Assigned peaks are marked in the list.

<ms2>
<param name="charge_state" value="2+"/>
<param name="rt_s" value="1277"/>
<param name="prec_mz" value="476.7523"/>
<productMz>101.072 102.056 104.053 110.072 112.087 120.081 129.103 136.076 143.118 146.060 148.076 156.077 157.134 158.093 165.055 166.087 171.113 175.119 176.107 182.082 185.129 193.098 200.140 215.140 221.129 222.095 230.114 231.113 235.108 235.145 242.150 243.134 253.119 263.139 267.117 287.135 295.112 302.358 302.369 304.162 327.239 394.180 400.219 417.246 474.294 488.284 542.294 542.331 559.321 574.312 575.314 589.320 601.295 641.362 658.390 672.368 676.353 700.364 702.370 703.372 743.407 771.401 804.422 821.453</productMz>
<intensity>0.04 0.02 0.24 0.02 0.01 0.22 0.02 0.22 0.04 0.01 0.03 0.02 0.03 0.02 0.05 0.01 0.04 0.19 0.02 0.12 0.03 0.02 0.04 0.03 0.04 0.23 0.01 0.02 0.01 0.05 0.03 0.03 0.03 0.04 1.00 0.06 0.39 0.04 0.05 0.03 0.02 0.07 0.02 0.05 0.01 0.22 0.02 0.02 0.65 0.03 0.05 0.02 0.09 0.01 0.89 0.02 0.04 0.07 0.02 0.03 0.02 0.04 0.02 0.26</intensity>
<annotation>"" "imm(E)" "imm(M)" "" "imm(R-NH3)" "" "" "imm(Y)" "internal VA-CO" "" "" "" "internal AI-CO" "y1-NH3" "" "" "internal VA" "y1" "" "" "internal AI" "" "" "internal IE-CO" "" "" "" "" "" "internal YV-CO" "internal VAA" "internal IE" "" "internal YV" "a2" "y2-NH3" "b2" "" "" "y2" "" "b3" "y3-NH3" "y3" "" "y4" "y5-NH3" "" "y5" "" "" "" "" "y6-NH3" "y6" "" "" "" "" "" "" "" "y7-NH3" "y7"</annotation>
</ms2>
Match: MYVAAIER
Confidence in the match: confident, 99%
PTMs: none | Chemical formula: C42H69N11O12S | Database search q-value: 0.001 | Measured neutral mass: 951.490 Da | Stretches of unproven order: none

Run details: Sample from Legionella pneumophila. Protein digestion was performed with trypsin. Precursors were fragmented using HCD; instrument: Q Exactive.